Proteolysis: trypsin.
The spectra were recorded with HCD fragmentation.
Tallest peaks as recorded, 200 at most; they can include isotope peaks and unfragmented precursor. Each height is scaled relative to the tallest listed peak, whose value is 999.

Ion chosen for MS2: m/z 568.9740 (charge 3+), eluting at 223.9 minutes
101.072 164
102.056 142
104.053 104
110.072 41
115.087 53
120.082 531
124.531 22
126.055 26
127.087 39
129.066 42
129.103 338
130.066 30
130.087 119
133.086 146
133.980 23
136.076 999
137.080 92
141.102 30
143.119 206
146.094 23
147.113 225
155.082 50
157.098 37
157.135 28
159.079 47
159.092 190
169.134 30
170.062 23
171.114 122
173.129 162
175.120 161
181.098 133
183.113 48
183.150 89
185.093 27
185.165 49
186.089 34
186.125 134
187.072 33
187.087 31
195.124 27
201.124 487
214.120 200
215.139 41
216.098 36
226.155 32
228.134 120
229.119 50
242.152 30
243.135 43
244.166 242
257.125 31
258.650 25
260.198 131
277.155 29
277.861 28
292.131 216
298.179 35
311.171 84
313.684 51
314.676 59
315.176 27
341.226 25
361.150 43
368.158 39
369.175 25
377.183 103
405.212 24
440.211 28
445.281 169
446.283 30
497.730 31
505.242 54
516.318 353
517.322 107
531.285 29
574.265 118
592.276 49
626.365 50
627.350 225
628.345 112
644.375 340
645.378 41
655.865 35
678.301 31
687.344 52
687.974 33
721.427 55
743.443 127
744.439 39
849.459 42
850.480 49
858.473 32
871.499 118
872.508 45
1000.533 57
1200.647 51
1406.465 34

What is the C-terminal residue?
Residue: lysine (K).

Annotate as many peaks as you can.
147.11 y1 +K
260.20 y2 +L
445.28 y4 +GQ
516.32 y5 +A
644.38 y6 +Q
743.44 y7 +V
871.50 y9 +GA
214.12 b2 +[+43.0058]-GI
377.18 b3 +Y
505.24 b4 +Q
592.28 b5 +S
129.10 y1-H2O
130.09 y1-NH3
627.35 y6-NH3
655.87 y13-H2O 2+
574.27 b5-H2O
687.34 b6-H2O
186.13 a2
228.13 internal-GAV
257.13 internal-QAG
405.21 internal-IYQ
101.07 Imm-Q
102.06 Imm-E
136.08 Imm-Y
137.08 Imm-Y iso1
446.28 y4 iso1
517.32 y5 iso1
645.38 y6 iso1
872.51 y9 iso1

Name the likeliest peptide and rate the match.
[+43.0058]-GIYQSLEGAVQAGQLK (confidence 0.99)

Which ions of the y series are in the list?
y1, y2, y4, y5, y6, y7 and y9.